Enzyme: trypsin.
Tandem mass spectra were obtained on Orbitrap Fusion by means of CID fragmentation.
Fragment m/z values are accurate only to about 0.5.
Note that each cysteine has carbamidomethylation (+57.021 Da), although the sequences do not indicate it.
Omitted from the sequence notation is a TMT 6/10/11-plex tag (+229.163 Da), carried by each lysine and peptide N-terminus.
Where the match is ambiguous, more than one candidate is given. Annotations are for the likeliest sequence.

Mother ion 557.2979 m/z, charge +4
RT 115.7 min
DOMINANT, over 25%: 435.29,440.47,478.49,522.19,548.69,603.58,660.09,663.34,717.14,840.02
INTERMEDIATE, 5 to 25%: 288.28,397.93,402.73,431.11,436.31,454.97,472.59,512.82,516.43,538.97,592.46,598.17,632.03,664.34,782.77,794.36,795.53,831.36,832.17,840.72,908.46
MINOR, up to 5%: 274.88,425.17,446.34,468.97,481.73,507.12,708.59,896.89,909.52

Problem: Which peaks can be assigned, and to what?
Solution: 274.88 y4++, 288.28 y2, 397.93 y6++, 402.73 b8+++, 435.29 y3, 436.31 y3 13C, 440.47 b9+++, 446.34 a2, 454.97 y7++, 478.49 b10+++, 481.73 b6++, 522.19 b11+++, 538.97 b7++, 548.69 y4, 598.17 b13+++, 603.58 b8++, 660.09 b9++, 663.34 y5, 664.34 y5 13C, 717.14 b10++, 782.77 b11++, 794.36 y6, 795.53 y6 13C, 831.36 b12-H2O++ or b12-NH3++, 840.02 b12++, 908.46 y7, 909.52 y7 13C

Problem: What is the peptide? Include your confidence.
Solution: PFITHHNELNMDLFLR, 99%

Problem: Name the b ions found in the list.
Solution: b6, b7, b8, b9, b10, b11, b12 and b13.

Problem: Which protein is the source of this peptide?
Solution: Lysine--tRNA ligase (PAPYR_3512, A0ABQ8UMQ7), residues 287 to 302.